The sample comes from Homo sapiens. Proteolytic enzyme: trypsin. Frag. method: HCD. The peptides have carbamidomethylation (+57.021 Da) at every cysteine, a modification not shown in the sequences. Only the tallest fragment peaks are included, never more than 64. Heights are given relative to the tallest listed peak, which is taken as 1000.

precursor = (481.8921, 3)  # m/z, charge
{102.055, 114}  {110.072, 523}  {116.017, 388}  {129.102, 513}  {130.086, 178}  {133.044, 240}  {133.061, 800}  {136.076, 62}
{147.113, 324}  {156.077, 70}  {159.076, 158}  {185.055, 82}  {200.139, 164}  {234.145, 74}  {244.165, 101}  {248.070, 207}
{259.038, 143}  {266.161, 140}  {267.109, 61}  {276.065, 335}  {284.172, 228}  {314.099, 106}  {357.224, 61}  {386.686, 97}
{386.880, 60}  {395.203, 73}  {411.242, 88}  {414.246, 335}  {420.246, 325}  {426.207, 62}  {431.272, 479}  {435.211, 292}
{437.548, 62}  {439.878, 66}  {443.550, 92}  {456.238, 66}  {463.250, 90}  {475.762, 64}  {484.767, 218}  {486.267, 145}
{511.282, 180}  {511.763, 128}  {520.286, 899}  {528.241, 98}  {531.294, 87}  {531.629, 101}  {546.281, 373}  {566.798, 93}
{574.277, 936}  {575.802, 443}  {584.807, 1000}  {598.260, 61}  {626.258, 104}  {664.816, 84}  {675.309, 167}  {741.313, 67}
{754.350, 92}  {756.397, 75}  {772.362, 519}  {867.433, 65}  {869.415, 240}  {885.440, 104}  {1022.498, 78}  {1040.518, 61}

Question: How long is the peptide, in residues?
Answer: 13 residues long.

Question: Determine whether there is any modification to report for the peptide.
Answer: Modifications to report: none.

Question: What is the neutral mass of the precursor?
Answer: 1442.654 Da, calculated as (m/z − 1.00728) × 3.

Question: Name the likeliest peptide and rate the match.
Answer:
- DCEAEVRAAASHK (prob. 99%)

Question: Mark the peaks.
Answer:
| m/z | ion |
|---|---|
| 102.055 | imm E |
| 110.072 | imm H |
| 129.102 | y1-H2O |
| 130.086 | y1-NH3 |
| 133.044 | imm C(cam) |
| 147.113 | y1 |
| 248.070 | a2 |
| 266.161 | y2-H2O |
| 276.065 | b2 |
| 284.172 | y2 |
| 411.242 | y8-H2O 2+ |
| 420.246 | y8 2+ |
| 443.550 | y12 3+ |
| 475.762 | y9-H2O 2+ |
| 484.767 | y9 2+ |
| 511.282 | y10-H2O 2+ |
| 520.286 | y10 2+ |
| 575.802 | y11-H2O 2+ |
| 584.807 | y11 2+ |
| 664.816 | y12 2+ |
Probably co-isolated: RVTGCPPFDEHK (3+, m/z 481.57): b3 357.224, b4 414.246, y4 528.241, b5 574.277, y5 675.309, y6 772.362, y7 869.415